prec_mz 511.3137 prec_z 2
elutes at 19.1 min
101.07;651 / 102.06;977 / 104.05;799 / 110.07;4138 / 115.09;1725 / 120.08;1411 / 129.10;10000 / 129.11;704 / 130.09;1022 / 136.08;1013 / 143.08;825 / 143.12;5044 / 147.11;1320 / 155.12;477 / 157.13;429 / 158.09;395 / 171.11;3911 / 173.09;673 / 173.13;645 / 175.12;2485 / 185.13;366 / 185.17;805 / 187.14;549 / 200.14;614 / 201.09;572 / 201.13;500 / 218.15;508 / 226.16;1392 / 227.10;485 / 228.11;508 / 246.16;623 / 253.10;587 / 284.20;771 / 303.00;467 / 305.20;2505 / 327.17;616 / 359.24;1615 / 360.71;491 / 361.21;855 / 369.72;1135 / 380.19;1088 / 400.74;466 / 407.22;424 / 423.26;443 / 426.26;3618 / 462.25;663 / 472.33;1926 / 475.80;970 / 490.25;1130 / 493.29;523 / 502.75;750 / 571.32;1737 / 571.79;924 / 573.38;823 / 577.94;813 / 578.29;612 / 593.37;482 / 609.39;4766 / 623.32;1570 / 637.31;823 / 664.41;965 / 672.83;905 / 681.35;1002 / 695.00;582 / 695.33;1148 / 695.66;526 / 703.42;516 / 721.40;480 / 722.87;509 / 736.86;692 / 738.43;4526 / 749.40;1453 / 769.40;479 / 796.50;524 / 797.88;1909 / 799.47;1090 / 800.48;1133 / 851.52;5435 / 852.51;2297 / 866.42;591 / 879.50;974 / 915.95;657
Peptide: AVLEHILAR (very high)
Mods: none
Chemical formula: C46H80N14O12
Theoretical neutral mass: 1020.6080 Da
Bonds covered: 8 of 8
Protein: 4-hydroxybenzoate decarboxylase subunit C (DEACI_2493, A0A8S0WPC2)
Protein positions: 401-409
Taxon: Acididesulfobacillus acetoxydans
Fragment assignments: {"y7": 851.52, "a2": 143.12, "y5": 609.39, "y6": 738.43, "Imm-H": 110.07, "b2": 171.11, "y7++": 426.26, "y5++": 305.20, "y1": 175.12, "y4": 472.33, "y3": 359.24, "y6++": 369.72, "int(LEH)": 380.19, "Imm-E": 102.06, "y8++": 475.80, "y6-NH3++": 361.21, "b3": 284.20, "Imm-R": 129.11, "y2": 246.16, "y6-H2O++": 360.71, "y6-NH3": 721.40, "int(LA-CO)": 157.13, "y1-NH3": 158.09, "int(LA)": 185.13}

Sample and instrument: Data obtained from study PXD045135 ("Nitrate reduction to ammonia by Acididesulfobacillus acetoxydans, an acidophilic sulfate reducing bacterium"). Species sampled: Acididesulfobacillus acetoxydans. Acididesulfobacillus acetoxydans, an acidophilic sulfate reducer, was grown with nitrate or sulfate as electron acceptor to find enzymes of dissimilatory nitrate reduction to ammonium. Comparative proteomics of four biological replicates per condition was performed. The sample: strain: DSM 29876; material: cells; medium: anoxic basal medium with glycerol and yeast extract; time: mid-exponential phase; treatment: nitrate as electron acceptor (20 mM nitrate). Peptides were produced with trypsin as the protease. Precursors were fragmented using HCD; instrument: Orbitrap Exploris 480.